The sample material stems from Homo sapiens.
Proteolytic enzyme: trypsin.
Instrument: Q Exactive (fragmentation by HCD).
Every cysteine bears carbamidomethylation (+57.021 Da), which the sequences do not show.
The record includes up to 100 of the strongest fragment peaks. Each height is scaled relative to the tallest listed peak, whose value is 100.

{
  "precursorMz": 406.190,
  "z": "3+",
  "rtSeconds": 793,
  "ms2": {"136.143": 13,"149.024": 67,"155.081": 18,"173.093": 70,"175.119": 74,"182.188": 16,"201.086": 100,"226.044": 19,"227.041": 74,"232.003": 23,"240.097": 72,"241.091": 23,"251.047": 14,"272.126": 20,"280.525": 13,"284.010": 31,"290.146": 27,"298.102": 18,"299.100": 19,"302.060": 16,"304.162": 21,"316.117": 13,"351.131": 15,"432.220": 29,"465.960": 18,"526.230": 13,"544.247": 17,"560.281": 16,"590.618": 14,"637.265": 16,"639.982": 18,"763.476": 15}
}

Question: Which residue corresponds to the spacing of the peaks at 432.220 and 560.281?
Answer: Observed difference: 128.061. Matching residue: glutamine (Q). Residue mass: 128.059.

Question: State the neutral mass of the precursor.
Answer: A neutral mass of 1215.548 Da follows from (m/z − 1.00728) × 3.

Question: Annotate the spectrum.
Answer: {"175.119": "y1 +R", "304.162": "y2 +E", "432.220": "y3 +Q", "560.281": "y4 +Q", "201.086": "b2 +AE", "272.126": "b3 +A", "173.093": "a2"}

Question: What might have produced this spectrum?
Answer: AEAEQQQQER (very high, 99%)

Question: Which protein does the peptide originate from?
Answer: Phakinin (BFSP2, Q13515), residues 379 to 388.

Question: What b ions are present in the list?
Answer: b2 and b3.

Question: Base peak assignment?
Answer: The ion at m/z 201.086 is b2, corresponding to the first 2 residues (AE), charge 1+.

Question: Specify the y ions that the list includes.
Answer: y1, y2, y3 and y4.